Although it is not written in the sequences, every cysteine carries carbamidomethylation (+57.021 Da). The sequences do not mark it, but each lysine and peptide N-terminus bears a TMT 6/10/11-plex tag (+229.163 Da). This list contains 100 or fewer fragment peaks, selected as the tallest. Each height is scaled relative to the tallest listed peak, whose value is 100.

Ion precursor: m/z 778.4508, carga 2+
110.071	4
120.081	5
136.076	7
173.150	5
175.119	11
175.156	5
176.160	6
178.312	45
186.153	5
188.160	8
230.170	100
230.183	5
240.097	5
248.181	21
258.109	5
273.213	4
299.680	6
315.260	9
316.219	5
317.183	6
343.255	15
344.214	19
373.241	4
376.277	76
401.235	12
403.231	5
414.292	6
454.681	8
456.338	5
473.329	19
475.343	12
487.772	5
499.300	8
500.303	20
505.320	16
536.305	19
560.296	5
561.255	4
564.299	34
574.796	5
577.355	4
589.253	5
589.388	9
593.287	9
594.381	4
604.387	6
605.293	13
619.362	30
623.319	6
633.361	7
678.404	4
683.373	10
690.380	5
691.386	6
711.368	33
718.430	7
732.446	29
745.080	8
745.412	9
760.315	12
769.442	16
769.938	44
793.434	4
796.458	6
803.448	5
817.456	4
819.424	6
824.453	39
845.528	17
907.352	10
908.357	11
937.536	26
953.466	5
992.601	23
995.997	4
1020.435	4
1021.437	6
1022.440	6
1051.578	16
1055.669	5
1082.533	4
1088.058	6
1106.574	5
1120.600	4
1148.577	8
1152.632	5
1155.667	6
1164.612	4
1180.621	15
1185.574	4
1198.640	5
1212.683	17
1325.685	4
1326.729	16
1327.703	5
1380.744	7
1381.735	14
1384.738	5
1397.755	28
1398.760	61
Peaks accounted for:
  376.277 y1
  505.320 y2
  619.362 y3
  732.446 y4
  845.528 y5
  992.601 y6
  1155.667 y7
  1212.683 y8
  344.214 b1
  401.235 b2
  564.299 b3
  711.368 b4
  824.453 b5
  937.536 b6
  1051.578 b7
  1180.621 b8
  316.219 a1
  373.241 a2
  536.305 a3
  683.373 a4
  796.458 a5
  1152.632 a8
  769.442 precursor-H2O²⁺
  769.938 precursor-NH3²⁺
  120.081 immonium F
  136.076 immonium Y
  230.170 tag ion
Peptide: NGYFLLNEK, 99%
PTMs: only the fixed ones; Elemental formula: C67[13C]8H116N14[15N]2O19; Calculated monoisotopic mass: 1554.8812 Da; Precursor mass error: +3.8 ppm; Cleavages seen: 8 of 8; Observed mass: 1554.887 Da

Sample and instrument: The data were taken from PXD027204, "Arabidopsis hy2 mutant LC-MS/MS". Biological source: Arabidopsis thaliana. The study asks how the phytochromobilin synthase gene HY2 takes part in the salt stress response of Arabidopsis. Seedlings of wild type (Col-4) and the hy2 mutant were treated with 200 mM NaCl or water (mock) for 5 h. Proteins were compared by TMT6-labelled quantitative proteomics with peptide pre-fractionation. The sample: strain: Col-4; material: seedlings; genotype: wild type; medium: half-strength Murashige and Skoog, 1% sucrose, agar; fraction: 5. The proteins underwent trypsin digestion. Setup: Orbitrap Fusion Lumos, HCD.